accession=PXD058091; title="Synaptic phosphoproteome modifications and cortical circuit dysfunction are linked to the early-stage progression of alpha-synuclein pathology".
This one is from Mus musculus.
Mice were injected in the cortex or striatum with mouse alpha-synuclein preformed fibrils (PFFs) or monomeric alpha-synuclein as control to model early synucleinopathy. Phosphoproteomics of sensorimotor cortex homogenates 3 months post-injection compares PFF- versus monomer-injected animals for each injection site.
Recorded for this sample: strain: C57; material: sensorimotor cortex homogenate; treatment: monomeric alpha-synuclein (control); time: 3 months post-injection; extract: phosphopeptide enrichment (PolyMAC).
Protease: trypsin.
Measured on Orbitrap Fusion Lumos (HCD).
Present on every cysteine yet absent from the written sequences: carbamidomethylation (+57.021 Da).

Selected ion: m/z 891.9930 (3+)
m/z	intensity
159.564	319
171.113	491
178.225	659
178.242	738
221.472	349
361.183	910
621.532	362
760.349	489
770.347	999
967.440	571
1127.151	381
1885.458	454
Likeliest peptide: AVEEQGDDQDS[Phospho]EKS[Phospho]KPAGS[Phospho]DGER, probability 45%; else something unlisted, probability 55%
Matched peaks: b2 at 171.113, y3 at 361.183, y8-H3PO4 at 770.347